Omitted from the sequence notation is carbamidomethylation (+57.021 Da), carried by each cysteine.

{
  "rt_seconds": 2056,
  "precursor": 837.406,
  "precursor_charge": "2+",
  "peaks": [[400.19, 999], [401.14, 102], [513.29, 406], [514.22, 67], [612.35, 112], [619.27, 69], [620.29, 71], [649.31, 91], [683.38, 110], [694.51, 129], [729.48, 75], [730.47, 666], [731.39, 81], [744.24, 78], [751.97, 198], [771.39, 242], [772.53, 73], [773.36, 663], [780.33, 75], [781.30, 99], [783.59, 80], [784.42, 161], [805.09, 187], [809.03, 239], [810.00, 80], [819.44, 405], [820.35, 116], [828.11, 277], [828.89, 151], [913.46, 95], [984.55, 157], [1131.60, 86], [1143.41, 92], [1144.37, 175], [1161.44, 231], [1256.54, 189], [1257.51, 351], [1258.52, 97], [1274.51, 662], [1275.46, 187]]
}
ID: NGPNCFAETAVIPAGR 99%
Share of listed intensity explained: 59%
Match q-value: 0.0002
Precursor neutral mass: 1672.797 Da
Residues whose order the peaks leave open: P3-C5, P13-R16
Peak assignments: 400.19 y4, 513.29 y5 +I, 612.35 y6 +V, 683.38 y7 +A, 784.42 y8 +T, 913.46 y9 +E, 984.55 y10 +A, 1131.60 y11 +F, 751.97 y14^2 +PNC, 780.33 y15^2 +G, 1161.44 b11, 1274.51 b12 +I, 694.51 y13-H2O^2, 771.39 y15-H2O^2, 744.24 b7-NH3, 1143.41 b11-H2O, 1144.37 b11-NH3, 1256.54 b12-H2O, 1257.51 b12-NH3, 401.14 y4+i, 514.22 y5+i, 1258.52 b12-NH3+i, 1275.46 b12+i

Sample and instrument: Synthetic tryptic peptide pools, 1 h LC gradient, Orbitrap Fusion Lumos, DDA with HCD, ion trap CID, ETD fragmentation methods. Conditions of this sample: run type: standard; material: synthetic tryptic peptide pool. Fragmentation method: CID. Fragment m/z values are accurate only to about 0.5. The sample consists of synthetic peptides.